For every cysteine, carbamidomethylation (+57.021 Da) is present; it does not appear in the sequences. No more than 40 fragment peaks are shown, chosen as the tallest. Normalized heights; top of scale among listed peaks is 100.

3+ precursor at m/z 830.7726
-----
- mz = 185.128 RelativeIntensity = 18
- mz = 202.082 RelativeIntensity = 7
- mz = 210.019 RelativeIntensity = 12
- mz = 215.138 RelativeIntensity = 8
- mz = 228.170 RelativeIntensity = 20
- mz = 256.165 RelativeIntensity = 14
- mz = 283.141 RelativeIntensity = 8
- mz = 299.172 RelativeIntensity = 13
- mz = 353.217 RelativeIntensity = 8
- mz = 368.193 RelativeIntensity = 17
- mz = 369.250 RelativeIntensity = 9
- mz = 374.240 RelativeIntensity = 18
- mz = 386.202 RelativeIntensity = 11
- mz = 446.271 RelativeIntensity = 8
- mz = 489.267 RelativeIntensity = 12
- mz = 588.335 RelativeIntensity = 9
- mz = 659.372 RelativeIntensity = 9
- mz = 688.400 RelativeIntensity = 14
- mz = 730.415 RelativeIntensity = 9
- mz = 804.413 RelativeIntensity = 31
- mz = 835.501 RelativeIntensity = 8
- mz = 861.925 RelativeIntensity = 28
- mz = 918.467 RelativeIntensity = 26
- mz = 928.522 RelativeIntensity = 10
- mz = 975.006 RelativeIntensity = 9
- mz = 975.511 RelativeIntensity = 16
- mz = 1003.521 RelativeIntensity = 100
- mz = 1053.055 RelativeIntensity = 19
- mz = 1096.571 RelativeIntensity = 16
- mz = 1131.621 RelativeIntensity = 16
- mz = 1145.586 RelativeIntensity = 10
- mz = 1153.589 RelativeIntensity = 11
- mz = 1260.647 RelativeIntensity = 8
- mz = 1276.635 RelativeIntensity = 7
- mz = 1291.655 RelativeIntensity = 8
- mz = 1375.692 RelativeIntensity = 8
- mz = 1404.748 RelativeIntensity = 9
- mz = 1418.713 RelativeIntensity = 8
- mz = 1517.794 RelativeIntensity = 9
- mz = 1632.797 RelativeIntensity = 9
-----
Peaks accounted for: y3 +NIK at 374.240 | y4 +D at 489.267 | y5 +V at 588.335 | y6 +A at 659.372 | y7 +A at 730.415 | y15++ at 804.413 | y16++ +D at 861.925 | y17++ +I at 918.467 | y18++ +L at 975.006 | y19++ +G at 1003.521 | y20++ +V at 1053.055 | y21++ +S at 1096.571 | y22++ +N at 1153.589 | b2 +LA at 185.128 | b3 +N at 299.172 | b4 +S at 386.202 | b4-H2O at 368.193 | int. NS at 202.082 | y18++ 13C at 975.511
Best hit: LANSVGLIDAGYRGEIMAAVDNIK
Estimated confidence: 99%
Modified residues: none | Molecular formula: C108H180N30O35S | Theoretical neutral mass: 2489.2948 Da | Precursor error: +0.5 ppm | Taxon: Toxoplasma gondii | Residues the ladder does not order: L1-A2, A10-M17, N22-K24

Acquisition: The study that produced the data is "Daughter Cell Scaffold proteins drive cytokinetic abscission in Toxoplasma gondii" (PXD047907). Sample from Toxoplasma gondii GT1. The sample: material: tachyzoites. Digested with trypsin. Tandem mass spectra were obtained on Q Exactive.